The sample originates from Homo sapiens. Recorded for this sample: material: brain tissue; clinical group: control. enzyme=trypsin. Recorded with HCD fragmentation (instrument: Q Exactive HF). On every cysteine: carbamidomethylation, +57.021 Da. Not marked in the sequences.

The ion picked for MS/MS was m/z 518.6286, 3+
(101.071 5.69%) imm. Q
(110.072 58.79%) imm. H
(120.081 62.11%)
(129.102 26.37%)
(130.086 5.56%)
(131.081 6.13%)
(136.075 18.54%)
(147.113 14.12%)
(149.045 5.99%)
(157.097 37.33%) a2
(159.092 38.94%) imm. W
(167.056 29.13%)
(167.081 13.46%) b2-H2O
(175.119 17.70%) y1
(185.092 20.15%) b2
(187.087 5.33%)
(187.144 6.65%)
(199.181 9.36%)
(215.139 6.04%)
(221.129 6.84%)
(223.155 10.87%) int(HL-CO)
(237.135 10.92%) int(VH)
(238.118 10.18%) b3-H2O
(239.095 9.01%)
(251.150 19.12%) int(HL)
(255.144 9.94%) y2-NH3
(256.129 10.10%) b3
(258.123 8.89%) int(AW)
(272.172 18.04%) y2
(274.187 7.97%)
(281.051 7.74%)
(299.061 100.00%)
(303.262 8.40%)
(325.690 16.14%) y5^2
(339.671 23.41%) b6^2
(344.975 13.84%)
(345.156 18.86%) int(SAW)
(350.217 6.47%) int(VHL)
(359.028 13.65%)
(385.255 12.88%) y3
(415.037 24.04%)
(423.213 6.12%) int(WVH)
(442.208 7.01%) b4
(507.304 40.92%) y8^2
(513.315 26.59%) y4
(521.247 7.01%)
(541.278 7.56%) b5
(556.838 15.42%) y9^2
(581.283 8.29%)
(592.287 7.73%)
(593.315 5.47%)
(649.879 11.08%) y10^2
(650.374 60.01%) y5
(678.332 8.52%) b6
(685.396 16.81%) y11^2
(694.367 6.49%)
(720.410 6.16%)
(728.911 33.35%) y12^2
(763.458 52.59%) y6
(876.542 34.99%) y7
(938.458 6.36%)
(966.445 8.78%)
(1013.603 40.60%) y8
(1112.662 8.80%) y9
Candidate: PSAWVHLLHQLPR
How sure: 99%
Alternatives: none
Mods: none
Chemical formula: C73H112N22O16
Calculated mass: 1552.8627 Da
Cleavages seen: 12 of 12
Source protein: Protein tweety homolog 1 (TTYH1, Q9H313)
Protein positions: 9-21
Order not shown by the fragments: none